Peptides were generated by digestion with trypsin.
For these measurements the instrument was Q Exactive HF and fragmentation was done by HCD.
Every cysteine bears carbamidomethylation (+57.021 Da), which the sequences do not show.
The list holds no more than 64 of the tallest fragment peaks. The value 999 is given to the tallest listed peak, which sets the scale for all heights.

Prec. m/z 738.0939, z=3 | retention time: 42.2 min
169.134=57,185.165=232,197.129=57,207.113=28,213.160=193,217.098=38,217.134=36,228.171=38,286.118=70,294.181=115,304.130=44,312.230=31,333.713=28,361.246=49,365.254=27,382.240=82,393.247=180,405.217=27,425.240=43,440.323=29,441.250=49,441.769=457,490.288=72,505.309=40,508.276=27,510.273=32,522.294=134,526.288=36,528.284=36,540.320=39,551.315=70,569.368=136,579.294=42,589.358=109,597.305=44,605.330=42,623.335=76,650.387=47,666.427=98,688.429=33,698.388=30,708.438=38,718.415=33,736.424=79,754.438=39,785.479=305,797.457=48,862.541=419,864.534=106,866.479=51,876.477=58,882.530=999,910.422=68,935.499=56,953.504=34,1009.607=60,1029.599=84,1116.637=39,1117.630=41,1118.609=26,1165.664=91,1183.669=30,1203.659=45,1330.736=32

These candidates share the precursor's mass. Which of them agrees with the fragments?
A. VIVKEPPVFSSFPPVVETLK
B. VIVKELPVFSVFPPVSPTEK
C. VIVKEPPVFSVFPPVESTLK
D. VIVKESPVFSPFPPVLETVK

VIVKEPPVFSSFPPVVETLK, option A. Ion types: b and y; matched: 22 for A, 4 for B, 13 for C and 13 for D.

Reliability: 0.99
What each peak is:
882.53  y8
441.77  y8(2+)
862.54  b8
785.48  y7
185.17  a2
213.16  b2
393.25  y7(2+)
569.37  b5
522.29  int. PPVVE
294.18  int. PPV
589.36  y5
1165.66  b11-18
1029.60  y9
382.24  b7(2+)
490.29  y4
1009.61  b9
169.13  int. PV-28
197.13  int. PV
361.25  y3
441.25  int. PPVF
1203.66  y11
425.24  int. PVVE
505.31  b9(2+)
1116.64  y10
228.17  int. VK
526.29  int. PVVET
528.28  int. PPVFS
688.43  y6
1330.74  b12
312.23  b3
1183.67  b11
440.32  b4
333.71  b6(2+)